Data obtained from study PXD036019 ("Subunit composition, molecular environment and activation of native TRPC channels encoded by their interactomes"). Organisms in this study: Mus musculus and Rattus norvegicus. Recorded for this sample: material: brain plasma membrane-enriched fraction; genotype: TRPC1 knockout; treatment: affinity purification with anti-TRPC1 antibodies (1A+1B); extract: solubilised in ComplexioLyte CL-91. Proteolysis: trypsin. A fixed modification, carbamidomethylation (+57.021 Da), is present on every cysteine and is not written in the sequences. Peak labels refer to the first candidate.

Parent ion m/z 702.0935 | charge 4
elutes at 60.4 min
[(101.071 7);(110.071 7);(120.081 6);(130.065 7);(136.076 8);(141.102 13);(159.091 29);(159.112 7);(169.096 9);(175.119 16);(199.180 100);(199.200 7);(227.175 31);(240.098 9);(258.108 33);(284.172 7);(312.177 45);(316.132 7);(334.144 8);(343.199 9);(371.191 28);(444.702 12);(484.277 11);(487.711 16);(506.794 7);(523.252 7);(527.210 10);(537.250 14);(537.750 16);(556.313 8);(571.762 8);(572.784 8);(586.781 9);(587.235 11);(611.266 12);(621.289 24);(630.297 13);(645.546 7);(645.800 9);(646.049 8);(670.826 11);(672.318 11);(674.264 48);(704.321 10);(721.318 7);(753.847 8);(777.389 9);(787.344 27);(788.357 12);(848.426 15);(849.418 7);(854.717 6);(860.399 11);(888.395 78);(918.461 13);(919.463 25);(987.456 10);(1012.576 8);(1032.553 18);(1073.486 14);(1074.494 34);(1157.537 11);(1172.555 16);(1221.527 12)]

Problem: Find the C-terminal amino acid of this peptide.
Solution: Arginine (R)

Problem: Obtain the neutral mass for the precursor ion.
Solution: Subtract 1.00728 from the m/z and multiply the result by 4: 2804.345 Da.

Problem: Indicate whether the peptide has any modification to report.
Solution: Yes, the peptide carries oxidation on M16.

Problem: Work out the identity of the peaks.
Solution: a2+ 199.180, y7+ 888.395, y5+ 674.264, y2+ 312.177, y9+ 1074.494, b2+ 227.175, y6+ 787.344, y22++++ 621.289, y9++ 537.750, y1+ 175.119, internal PA-CO 141.102, y10+ 1221.527, y6+ iso1 788.357, y7++ 444.702, y10++ 611.266, y23+++ 860.399, y10-CH4SO+ 1157.537, y4+ 587.235, y12-CH4SO++ 672.318, y8+ 987.456, y12++ 704.321, internal PADNE 527.210, internal PA 169.096, y23++++ iso1 645.800, internal SVM[Oxidation] 334.144, y13++ 753.847, y23++++ iso2 646.049, H immonium 110.071, internal SVM[Oxidation]-H2O 316.132, y23++++ 645.546, F immonium 120.081

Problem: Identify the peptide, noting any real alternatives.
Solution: LIPADNEKGFDVVSVM[Oxidation]SVTLSCDHR, probability 99%